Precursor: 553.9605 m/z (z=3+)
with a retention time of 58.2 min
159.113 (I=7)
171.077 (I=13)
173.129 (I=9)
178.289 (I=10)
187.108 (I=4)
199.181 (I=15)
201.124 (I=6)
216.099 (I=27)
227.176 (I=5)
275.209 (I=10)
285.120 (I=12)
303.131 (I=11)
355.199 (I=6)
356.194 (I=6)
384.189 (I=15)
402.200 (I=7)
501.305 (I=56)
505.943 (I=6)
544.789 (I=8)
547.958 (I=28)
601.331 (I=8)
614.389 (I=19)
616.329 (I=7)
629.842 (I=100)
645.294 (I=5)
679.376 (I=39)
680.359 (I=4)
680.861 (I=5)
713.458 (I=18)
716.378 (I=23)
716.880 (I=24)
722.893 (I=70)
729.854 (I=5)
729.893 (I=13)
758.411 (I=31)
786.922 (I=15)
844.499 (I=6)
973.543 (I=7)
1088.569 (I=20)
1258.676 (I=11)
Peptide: unknown
Precursor neutral mass: 1658.860 Da

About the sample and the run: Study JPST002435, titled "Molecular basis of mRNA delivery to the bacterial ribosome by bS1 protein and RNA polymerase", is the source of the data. Sample source (organism): Escherichia coli. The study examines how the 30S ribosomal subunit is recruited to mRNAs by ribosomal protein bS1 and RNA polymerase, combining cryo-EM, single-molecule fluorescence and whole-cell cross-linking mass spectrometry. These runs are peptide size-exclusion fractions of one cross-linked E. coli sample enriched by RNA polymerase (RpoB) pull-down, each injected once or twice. Experimental condition: fraction: peptide SEC fraction 10. enzyme=trypsin. MS/MS on Orbitrap Fusion Lumos, fragmentation by HCD.